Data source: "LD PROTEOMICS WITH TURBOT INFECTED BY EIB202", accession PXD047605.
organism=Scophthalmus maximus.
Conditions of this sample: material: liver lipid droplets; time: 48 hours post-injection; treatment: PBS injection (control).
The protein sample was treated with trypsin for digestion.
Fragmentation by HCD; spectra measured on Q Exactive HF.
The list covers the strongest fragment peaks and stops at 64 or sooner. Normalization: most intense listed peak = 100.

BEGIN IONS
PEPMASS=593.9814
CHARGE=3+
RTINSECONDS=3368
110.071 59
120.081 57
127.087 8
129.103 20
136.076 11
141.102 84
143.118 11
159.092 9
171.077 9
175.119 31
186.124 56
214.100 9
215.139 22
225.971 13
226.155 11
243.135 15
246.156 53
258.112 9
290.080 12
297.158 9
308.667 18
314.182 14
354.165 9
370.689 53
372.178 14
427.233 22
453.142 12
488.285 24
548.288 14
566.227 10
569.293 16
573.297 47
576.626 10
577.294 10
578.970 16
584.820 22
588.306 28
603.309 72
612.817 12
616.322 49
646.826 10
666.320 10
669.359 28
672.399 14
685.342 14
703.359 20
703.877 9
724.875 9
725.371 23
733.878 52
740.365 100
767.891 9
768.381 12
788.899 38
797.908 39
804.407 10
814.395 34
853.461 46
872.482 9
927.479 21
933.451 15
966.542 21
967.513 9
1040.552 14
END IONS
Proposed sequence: K(+57.02)QELEEILHDLEAR [55%] / (+57.02)-KQELEEILHDLEAR [30%]
Precursor neutral mass: 1778.922 Da
Peak annotations (top candidate):
110.071	imm. H
175.119	y1
215.139	int(EL-CO)
243.135	int(EL)
246.156	y2
297.158	b2-NH3
314.182	b2
354.165	int(ELE-H2O)
370.689	y6^2+
372.178	int(ELE)
427.233	y7^2+
488.285	y4
548.288	y9^2+
588.306	prec-NH3^3+
603.309	y5
612.817	y10^2+
646.826	b10^2+
669.359	y11^2+
685.342	b5
703.359	b11^2+
724.875	y12-H2O^2+
725.371	y12-NH3^2+
733.878	y12^2+
740.365	y6
767.891	b12^2+
788.899	y13-H2O^2+
797.908	y13^2+
814.395	b6
853.461	y7
927.479	b7
966.542	y8
1040.552	b8